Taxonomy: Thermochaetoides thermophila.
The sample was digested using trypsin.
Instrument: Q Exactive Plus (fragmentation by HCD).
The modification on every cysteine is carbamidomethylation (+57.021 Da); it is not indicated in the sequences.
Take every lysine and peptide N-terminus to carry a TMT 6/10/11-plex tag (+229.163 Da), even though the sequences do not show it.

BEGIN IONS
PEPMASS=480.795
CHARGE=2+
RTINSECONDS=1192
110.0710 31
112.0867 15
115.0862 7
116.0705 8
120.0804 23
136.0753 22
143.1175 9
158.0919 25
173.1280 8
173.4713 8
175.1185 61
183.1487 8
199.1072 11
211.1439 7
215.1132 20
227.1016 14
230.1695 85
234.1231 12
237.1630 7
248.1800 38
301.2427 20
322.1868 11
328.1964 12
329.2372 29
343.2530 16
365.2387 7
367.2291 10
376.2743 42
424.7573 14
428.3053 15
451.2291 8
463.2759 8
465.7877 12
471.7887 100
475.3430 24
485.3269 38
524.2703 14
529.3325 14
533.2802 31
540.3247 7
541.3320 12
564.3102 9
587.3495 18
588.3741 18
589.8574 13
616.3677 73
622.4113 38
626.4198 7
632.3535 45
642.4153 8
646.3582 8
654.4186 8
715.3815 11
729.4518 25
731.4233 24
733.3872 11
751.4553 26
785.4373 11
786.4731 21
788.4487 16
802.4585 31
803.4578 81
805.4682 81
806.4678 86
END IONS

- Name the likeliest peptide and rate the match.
  VVGMLGR
Confidence in the match: confident
Also possible: -

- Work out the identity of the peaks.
  175.1185 y1+, 533.2802 y5+, 632.3535 y6+, 329.2372 b1+, 428.3053 b2+, 485.3269 b3+, 616.3677 b4+, 729.4518 b5+, 786.4731 b6+, 158.0919 y1-NH3+, 215.1132 y2-NH3+, 328.1964 y3-NH3+, 301.2427 a1+, 588.3741 a4+, 471.7887 parent-H2O++, 112.0867 immonium R-NH3, 230.1695 cleaved tag